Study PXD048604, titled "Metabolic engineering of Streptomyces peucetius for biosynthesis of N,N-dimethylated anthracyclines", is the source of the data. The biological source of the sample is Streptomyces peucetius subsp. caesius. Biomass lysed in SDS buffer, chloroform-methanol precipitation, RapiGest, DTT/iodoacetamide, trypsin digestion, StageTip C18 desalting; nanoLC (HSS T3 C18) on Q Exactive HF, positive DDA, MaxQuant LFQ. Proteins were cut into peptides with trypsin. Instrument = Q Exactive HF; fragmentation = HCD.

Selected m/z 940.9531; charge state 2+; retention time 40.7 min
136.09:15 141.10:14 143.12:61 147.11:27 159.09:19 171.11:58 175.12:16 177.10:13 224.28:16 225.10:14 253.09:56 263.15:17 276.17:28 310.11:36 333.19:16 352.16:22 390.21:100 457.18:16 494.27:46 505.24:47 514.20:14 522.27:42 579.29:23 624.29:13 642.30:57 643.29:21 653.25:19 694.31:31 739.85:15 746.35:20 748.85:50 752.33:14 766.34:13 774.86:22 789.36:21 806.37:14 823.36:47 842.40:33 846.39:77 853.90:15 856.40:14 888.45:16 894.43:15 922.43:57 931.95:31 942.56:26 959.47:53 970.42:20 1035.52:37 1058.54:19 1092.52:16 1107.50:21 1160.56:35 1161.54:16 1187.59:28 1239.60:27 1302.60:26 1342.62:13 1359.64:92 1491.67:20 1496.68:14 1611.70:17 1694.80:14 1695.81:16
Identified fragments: {"a2": 143.12, "y1": 147.11, "W immonium": 159.09, "b2": 171.11, "int. DH-CO": 225.10, "int. DH": 253.09, "int. DHG": 310.11, "y2": 333.19, "int. VDH": 352.16, "y3": 390.21, "int. GFHD": 457.18, "a5": 494.27, "y4": 505.24, "b5": 522.27, "b6": 579.29, "y5-H2O": 624.29, "y5": 642.30, "y11-NH3++": 643.29, "b7": 694.31, "y13-H2O++": 739.85, "b14++": 746.35, "y13++": 748.85, "b15++": 774.86, "y6": 789.36, "y14++": 806.37, "b8": 823.36, "y7": 846.39, "a9": 894.43, "b9": 922.43, "p-H2O++": 931.95, "y8": 959.47, "b10": 1035.52, "y9": 1058.54, "b11": 1092.52, "y10": 1187.59, "b12": 1239.60, "y11": 1302.60, "y12-NH3": 1342.62, "y12": 1359.64, "b14": 1491.67, "y13": 1496.68, "y14": 1611.70}
Rank 1: AVVDHGDEVIGFHDGWK
Estimated confidence: confident
Other contenders: none
Elemental formula: C85H121N23O26
Bond coverage: 15 of 16
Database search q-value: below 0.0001
Protein match: ATP-dependent 6-phosphofructokinase (pfkA, A0ABY6I228)
Position in protein: 26-42
Precursor neutral mass: 1879.892 Da